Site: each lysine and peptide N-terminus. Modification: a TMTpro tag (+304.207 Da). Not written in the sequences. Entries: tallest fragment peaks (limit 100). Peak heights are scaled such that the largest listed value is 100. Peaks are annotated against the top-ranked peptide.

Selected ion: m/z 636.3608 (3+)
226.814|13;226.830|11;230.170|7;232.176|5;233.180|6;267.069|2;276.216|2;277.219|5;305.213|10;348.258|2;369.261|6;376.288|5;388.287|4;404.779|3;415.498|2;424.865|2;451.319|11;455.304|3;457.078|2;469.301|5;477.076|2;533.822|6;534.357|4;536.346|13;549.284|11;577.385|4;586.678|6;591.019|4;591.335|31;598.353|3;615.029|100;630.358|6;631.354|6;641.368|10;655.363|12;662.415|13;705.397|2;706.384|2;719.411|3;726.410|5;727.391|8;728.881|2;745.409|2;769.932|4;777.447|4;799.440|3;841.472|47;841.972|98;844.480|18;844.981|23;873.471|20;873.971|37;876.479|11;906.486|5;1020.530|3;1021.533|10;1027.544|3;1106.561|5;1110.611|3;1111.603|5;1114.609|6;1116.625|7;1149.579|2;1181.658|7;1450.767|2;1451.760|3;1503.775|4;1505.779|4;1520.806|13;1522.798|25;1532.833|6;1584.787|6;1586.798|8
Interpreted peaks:
451.319 y(1) +K
598.353 y(2) +M(ox)
726.410 y(3) +Q
369.261 b(1)++ +K
404.779 b(2)++ +A
469.301 b(3)++ +E
533.822 b(4)++ +E
1181.658 b(5) +D
591.335 b(5)++
655.363 b(6)++ +Q
728.881 b(7)++ +M(ox)
534.357 y(2)-CH4SO
662.415 y(3)-CH4SO
906.486 y(5)-CH4SO
1106.561 y(7)-CH4SO
615.029 precursor-CH4SO+++
630.358 precursor-H2O+++
305.213 cleaved tag
Candidate peptides: {"KAEEDQM(ox)K": "90%"}
PTMs: oxidation on M7 | Calculated monoisotopic mass: 1906.0651 Da | Mass error: -2.4 ppm | Cleavages seen: 7 of 7 | Protein's organism: Bdellovibrio bacteriovorus | Measured neutral mass: 1906.061 Da | Order not fixed by the main ion series: none

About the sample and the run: Derived from Bdellovibrio bacteriovorus HD100. Recorded for this sample: strain: HD100 and K-12 MG1655; material: cell pellet; genotype: wild type; medium: Ca/HEPES buffer. Proteins were digested with trypsin. MS used: Orbitrap Fusion Lumos.